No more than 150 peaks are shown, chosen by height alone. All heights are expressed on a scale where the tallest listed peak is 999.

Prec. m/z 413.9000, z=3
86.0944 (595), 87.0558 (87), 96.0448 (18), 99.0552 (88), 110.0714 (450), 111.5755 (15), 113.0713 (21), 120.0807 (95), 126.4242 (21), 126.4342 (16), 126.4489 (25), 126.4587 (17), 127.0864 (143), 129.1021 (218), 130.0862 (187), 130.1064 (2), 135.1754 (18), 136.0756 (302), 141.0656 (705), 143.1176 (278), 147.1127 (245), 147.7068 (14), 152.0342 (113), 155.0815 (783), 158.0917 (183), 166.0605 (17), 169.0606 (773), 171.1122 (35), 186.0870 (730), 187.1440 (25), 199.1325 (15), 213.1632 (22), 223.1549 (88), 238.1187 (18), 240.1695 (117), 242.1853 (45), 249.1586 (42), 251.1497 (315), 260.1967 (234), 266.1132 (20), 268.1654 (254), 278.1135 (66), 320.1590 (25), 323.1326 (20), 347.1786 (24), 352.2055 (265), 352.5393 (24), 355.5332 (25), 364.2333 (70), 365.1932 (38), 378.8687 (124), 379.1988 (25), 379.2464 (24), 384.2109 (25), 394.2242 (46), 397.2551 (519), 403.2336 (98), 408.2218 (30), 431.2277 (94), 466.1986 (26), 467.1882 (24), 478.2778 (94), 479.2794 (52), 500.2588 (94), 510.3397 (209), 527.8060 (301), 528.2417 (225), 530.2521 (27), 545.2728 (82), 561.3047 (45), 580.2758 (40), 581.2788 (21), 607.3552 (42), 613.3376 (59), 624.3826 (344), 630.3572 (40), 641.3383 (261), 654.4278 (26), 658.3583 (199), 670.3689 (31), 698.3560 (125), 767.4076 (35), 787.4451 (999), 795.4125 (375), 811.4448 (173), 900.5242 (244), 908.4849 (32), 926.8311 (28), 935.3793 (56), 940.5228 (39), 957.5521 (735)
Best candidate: ANPGIYNIHLK [99%]
Modified residues: none
Explained intensity: 75%
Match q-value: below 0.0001
Taxon: Sordaria macrospora
Precursor neutral mass: 1238.678 Da
Fragment annotation: [(86.0944, "Imm-L/I"), (87.0558, "Imm-N"), (110.0714, "Imm-H"), (127.0864, "int. PG-CO"), (129.1021, "y_1-H2O"), (130.0862, "y_1-NH3"), (130.1064, "y_1-H2O M+1"), (136.0756, "Imm-Y"), (143.1176, "int. GI-CO"), (147.1127, "y_1"), (155.0815, "int. PG"), (158.0917, "a_2"), (169.0606, "b_2-NH3"), (171.1122, "int. GI"), (186.0870, "b_2"), (199.1325, "y_3++"), (223.1549, "int. IH-CO"), (242.1853, "y_2-H2O"), (251.1497, "int. IH"), (260.1967, "y_2"), (266.1132, "b_3-NH3"), (268.1654, "int. PGI"), (278.1135, "int. YN"), (323.1326, "b_4-NH3"), (352.2055, "y_9+++"), (352.5393, "y_9+++ M+1"), (364.2333, "int. IHL"), (365.1932, "int. NIH"), (379.2464, "y_3-H2O"), (394.2242, "y_6++"), (397.2551, "y_3"), (408.2218, "parent-NH3+++"), (431.2277, "int. PGIY"), (478.2778, "int. NIHL"), (479.2794, "int. NIHL M+1"), (510.3397, "y_4"), (527.8060, "y_9++"), (545.2728, "int. PGIYN"), (607.3552, "y_5-NH3"), (624.3826, "y_5"), (658.3583, "int. PGIYNI"), (787.4451, "y_6"), (900.5242, "y_7"), (940.5228, "y_8-NH3"), (957.5521, "y_8")]

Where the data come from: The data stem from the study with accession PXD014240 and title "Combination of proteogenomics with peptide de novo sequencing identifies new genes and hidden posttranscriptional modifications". Sample organism: Sordaria macrospora. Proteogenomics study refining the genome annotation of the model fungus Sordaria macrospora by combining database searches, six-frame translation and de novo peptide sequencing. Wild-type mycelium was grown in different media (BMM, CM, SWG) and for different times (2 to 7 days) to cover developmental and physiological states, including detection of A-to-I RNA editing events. The sample: strain: R19027 (wild type); genotype: wild type; genome: PRJNA391581; material: mycelium; time: 7 days; medium: BMM liquid medium; method: trypsin digestion, pH 8. Protein cleavage by trypsin.